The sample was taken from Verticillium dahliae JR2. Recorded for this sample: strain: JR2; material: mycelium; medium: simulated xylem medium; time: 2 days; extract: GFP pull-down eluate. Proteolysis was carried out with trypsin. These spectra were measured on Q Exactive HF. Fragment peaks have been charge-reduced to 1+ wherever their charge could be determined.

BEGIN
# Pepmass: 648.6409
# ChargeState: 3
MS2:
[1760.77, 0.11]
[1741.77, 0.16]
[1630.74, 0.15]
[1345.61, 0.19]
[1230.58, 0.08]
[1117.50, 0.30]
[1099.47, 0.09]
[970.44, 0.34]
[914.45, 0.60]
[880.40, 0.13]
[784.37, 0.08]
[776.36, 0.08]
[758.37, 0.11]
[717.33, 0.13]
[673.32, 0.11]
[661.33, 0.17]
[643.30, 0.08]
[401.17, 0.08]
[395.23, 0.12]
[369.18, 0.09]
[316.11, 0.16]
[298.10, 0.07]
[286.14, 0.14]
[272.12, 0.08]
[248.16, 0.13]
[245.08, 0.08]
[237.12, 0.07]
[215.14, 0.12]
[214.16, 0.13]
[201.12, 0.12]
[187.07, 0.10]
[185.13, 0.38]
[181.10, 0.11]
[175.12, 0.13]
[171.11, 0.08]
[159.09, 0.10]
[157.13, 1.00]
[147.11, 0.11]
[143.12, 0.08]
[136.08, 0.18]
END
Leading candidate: ALEDAVDLFGHDHEFTK
Chance of being right: 99%
Mods: none; Formula: C87H126N22O29; Calculated monoisotopic mass: 1942.9061 Da; Error: -2.7 ppm; Share of listed intensity explained: 66%; Bond coverage: 12 of 16; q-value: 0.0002; Source protein: Leukotriene A(4) hydrolase (BJF96_g2708, A0A2J8CB68); Location: 345-361; Protein's organism: Verticillium dahliae
Annotated peaks:
| m/z | ion |
|---|---|
| 143.12 | int(AV-CO) |
| 147.11 | y1 |
| 157.13 | a2 |
| 171.11 | int(AV) |
| 185.13 | b2 |
| 187.07 | int(DA) |
| 245.08 | int(ED) |
| 248.16 | y2 |
| 286.14 | int(DAV) |
| 298.10 | int(EDA-H2O) |
| 316.11 | int(EDA) |
| 395.23 | y3 |
| 401.17 | int(DAVD) |
| 661.33 | y5 |
| 673.32 | y11++ |
| 758.37 | y13++ |
| 776.36 | y6 |
| 880.40 | y15++ |
| 970.44 | y8 |
| 1117.50 | y9 |
| 1230.58 | y10 |
| 1345.61 | y11 |
| 1630.74 | y14 |
| 1741.77 | y15-H2O |